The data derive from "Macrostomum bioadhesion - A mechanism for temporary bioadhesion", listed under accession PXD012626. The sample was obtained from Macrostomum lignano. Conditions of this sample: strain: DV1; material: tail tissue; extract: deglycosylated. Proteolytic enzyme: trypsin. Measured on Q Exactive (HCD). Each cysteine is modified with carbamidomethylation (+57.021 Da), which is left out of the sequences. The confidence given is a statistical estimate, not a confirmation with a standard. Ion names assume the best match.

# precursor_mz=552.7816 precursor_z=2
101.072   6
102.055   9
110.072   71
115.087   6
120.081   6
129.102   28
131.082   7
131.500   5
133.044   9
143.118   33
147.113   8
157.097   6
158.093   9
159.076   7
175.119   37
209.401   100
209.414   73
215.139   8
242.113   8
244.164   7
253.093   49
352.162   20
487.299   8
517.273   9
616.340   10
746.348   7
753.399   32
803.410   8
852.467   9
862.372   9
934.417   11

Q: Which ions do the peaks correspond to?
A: 175.12 [y_1 +R]; 487.30 [y_4 +AIQ]; 616.34 [y_5 +E]; 753.40 [y_6 +H]; 852.47 [y_7 +V]; 253.09 [b_2 +DH]; 352.16 [b_3 +V]; 158.09 [y_1-NH3]; 101.07 [Imm-Q]; 102.06 [Imm-E]; 110.07 [Imm-H]

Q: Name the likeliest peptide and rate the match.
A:
#1 DHVHEAIQR | very high, 99%

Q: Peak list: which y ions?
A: y1, y4, y5, y6 and y7.

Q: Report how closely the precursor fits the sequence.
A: Using the theoretical m/z of 552.7809, one obtains an error of +1.3 ppm.